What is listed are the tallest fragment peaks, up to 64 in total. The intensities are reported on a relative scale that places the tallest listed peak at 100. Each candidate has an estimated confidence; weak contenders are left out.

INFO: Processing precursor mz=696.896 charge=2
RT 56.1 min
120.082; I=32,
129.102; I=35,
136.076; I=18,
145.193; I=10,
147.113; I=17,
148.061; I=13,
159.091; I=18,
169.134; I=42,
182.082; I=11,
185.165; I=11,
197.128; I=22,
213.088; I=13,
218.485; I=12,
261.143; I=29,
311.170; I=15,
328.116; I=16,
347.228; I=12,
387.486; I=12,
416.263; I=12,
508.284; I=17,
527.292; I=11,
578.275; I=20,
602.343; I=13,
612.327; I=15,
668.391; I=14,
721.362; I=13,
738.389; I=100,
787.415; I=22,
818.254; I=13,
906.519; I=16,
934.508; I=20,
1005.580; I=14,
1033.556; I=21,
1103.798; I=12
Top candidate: AAIRDPNPVVVLE
Probability: 90%
Elemental formula: C62H105N17O19 | Matched intensity: 35% | Neutral mass: 1391.777 Da | Peptide ends: one end was not made by the enzyme
Annotation:
148.06  y(1)
261.14  y(2)
527.29  b(5)
738.39  b(7)
934.51  b(9)
721.36  b(7)-NH3
508.28  b(10)-H2O^2
906.52  a(9)
311.17  int. NPV

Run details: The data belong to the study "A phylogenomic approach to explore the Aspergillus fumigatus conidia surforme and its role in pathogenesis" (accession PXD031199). Conditions of this sample: material: conidial surface peptides (trypsin shaving); medium: potato dextrose agar. Digest: trypsin. Spectra were acquired on Q Exactive HF.